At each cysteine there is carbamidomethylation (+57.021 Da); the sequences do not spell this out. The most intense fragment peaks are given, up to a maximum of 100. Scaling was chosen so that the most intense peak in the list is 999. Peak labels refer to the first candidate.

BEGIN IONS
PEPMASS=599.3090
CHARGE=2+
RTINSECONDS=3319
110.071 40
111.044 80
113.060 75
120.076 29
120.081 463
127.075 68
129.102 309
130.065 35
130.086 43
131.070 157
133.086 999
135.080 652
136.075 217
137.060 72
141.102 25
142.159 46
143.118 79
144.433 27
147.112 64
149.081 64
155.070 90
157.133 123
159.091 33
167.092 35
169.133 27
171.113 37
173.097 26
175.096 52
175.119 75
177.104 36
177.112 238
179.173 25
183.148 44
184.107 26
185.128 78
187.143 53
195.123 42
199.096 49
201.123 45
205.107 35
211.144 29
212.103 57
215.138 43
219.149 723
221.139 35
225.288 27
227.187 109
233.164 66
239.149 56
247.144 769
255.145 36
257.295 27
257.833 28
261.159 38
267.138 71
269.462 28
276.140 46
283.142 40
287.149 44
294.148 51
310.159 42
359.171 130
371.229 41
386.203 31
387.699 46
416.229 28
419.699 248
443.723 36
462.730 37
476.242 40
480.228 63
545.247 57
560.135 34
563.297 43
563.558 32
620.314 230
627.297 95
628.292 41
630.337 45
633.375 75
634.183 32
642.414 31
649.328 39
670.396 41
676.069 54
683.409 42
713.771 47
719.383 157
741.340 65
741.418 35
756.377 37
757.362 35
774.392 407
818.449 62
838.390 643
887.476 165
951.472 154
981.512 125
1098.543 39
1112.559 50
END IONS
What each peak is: y1 +K 147.112, y2 +M[+15.9949] 294.148, y3 +W 480.228, y4 +F 627.297, y5 +N 741.340, y6 +P 838.390, y6^2 419.699, y7 +L 951.472, y7^2 476.242, y8 +F 1098.543, b2 +VF 247.144, y1-18 129.102, y1-17 130.086, y3-64 416.229, y6-64 774.392, y6-64^2 387.699, y7-64 887.476, a2 219.149, int. PNF 359.171, int. PNFW 545.247, imm(F) 120.081, imm(W) 159.091
Likeliest peptide: VFLPNFWM[+15.9949]K
Est. probability: 0.99
Chemical formula: C60H84N12O12S
Theoretical neutral mass: 1196.6052 Da
Precursor mass error: -1.5 ppm
Backbone bonds with an ion: 8 of 8
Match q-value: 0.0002
Source protein: Large ribosomal subunit protein uL23m (mRpL23, Q9W021)
Location: 18-26
Order taken from the database: none
Probably mixed in: AIIASNIMYVVGQYPR [z=3] - y1 175.119, b2 185.128, y4 563.297, y5 620.314, b7 683.409, y6 719.383, y7 818.449, y8 981.512, y9 1112.559

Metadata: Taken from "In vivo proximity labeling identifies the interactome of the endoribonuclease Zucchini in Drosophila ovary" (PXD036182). Sample source (organism): Drosophila melanogaster. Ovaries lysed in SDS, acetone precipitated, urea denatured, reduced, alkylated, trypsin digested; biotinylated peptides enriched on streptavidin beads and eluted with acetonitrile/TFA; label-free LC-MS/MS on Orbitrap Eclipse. Recorded for this sample: material: ovary; extract: streptavidin-enriched biotinylated peptides. Proteins were subjected to digestion with trypsin. Tandem mass spectra were obtained on Orbitrap Eclipse by means of HCD fragmentation.